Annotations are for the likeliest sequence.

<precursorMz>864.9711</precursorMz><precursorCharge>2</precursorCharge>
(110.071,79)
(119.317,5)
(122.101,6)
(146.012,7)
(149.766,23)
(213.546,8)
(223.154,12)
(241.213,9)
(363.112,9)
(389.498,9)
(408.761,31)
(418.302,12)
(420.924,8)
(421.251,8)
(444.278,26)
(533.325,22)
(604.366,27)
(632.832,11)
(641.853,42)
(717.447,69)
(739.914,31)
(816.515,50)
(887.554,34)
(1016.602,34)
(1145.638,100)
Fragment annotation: 1145.638 [b8]; 110.071 [imm. H]; 717.447 [b4]; 816.515 [b5]; 641.853 [b9²⁺]; 1016.602 [b7]; 887.554 [b6]; 739.914 [b11-H2O²⁺]; 604.366 [b3]; 533.325 [b2]; 418.302 [b1]
First choice: (tmtpro)-LDALVAEEHLTVD (99%)
Precursor error: +0.6 ppm
Explained intensity: 74%
From protein: ADP-sugar pyrophosphatase (NUDT5, Q9UKK9)
Species: Homo sapiens
Measured neutral mass: 1727.928 Da
Specificity: one end was not made by the enzyme
Order not fixed by the main ion series: L10-D13

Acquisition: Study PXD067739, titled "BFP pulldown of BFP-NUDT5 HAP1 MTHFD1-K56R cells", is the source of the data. The sample material stems from Homo sapiens. BFP immunoprecipitation, FASP digestion, TMT labelling, pooling, high-pH fractionation into six fractions; nanoLC C18 30 min gradient on Orbitrap Fusion Lumos, DDA with HCD MS2 and a targeted inclusion list. Sample details: strain: HAP1; material: cells; genotype: MTHFD1 K56R; extract: BFP pulldown. The digesting enzyme was trypsin. Fragmentation by HCD; spectra measured on Orbitrap Fusion Lumos.